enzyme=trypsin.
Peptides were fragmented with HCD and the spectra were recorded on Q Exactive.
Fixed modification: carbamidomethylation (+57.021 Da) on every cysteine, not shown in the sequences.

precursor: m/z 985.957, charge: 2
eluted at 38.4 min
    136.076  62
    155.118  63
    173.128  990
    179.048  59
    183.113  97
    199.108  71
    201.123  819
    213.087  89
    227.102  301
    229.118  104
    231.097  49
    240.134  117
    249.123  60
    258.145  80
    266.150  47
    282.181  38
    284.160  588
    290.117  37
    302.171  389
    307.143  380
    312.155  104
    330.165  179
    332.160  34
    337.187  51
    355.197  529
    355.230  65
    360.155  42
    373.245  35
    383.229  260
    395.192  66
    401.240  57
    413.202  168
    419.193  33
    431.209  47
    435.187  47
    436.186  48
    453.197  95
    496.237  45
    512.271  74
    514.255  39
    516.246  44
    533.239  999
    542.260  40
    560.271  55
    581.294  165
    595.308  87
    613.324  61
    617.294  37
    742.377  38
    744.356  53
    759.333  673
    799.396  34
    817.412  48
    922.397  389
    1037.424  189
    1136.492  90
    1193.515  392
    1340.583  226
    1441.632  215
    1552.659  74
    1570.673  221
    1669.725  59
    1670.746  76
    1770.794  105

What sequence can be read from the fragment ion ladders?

Converting the precursor at m/z 985.957 (2+) to neutral mass gives 1969.899 Da.

The y ions, taken from the C-terminus, build up from water plus a proton (19.018):
y1 179.048: +160.030 = C(+57.02)
y2 307.143: +128.095 = K
y3 436.186: +129.043 = E
y4 533.239: +97.053 = P
y6 759.333: +226.094 = a gap (could be E + P, in either order)
y7 922.397: +163.064 = Y
y8 1037.424: +115.027 = D
y9 1136.492: +99.068 = V
y10 1193.515: +57.023 = G
y11 1340.583: +147.068 = F
y12 1441.632: +101.049 = T
y13 1570.673: +129.041 = E
y15 1770.794: +200.121 = a gap (could be L/I + S, or T + V, in either order)
What remains between the final y ion and the whole peptide (MH+)? 200.11 = a gap (could be L/I + S, or T + V, in either order)

The b series goes from the N-terminus, and its starting value is a proton (1.007):
b2 201.123: +200.116 = a gap (could be L/I + S, or T + V, in either order)
b3 302.171: +101.048 = T
b4 401.240: +99.069 = V

From these steps alone: <200.116>TVETFGVDY<226.094>PEKC.

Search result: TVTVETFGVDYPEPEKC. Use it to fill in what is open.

200.116 = TV (calculated 200.116)
226.094 = PE (calculated 226.095)
Calculated mass 1969.898 Da; observed 1969.899 Da.

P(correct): 99%
Fragment annotation:
  179.048 y1
  307.143 y2
  436.186 y3
  533.239 y4
  759.333 y6
  922.397 y7
  1037.424 y8
  1136.492 y9
  1193.515 y10
  1340.583 y11
  1441.632 y12
  1570.673 y13
  1770.794 y15
  201.123 b2
  302.171 b3
  401.240 b4
  290.117 y2-NH3
  1552.659 y13-H2O
  183.113 b2-H2O
  284.160 b3-H2O
  383.229 b4-H2O
  512.271 b5-H2O
  613.324 b6-H2O
  817.412 b8-H2O
  173.128 a2
  373.245 a4
  199.108 int PE-CO
  213.087 int ET-H2O
  227.102 int PE
  229.118 int VE
  231.097 int ET
  240.134 int EK-H2O
  249.123 int TF
  258.145 int EK
  312.155 int TVE-H2O
  330.165 int TVE
  337.187 int PEK-H2O
  355.197 int PEK
  419.193 int FGVD
  435.187 int ETFG
  453.197 int PEPE
  581.294 int PEPEK
  136.076 immonium Y